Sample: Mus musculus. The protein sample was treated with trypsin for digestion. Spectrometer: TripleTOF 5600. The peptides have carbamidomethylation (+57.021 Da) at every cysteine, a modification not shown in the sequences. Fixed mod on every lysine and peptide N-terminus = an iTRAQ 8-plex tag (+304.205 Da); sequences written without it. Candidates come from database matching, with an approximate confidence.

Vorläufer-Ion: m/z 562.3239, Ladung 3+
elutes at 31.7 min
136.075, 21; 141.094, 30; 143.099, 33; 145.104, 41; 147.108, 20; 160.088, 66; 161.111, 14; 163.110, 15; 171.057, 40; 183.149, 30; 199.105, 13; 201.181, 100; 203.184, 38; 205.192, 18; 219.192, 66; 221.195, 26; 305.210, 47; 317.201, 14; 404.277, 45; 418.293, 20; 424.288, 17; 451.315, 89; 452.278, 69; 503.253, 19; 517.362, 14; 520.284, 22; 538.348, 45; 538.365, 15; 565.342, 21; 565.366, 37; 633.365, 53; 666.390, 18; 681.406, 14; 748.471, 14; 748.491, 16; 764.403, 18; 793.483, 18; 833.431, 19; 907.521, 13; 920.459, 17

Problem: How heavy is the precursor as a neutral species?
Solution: (m/z − 1.00728) × 3 = 1683.950 Da.

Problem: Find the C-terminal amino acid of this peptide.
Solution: K, that is, lysine.

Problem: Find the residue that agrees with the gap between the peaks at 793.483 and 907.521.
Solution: The two peaks differ by 114.038; this matches asparagine (N), residue mass 114.043.

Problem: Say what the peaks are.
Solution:
mz,ion
305.210,whole tag
424.288,a1
451.315,y1
452.278,b1
565.366,b2
681.406,y3
793.483,b4
907.521,b5

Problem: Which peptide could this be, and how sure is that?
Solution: FLIDNPTEK - 99%

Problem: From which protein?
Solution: Cleavage and polyadenylation specificity factor subunit 2 (Cpsf2, O35218), residues 367 to 375.

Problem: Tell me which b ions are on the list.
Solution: b1, b2, b4 and b5.

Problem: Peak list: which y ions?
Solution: y1 and y3.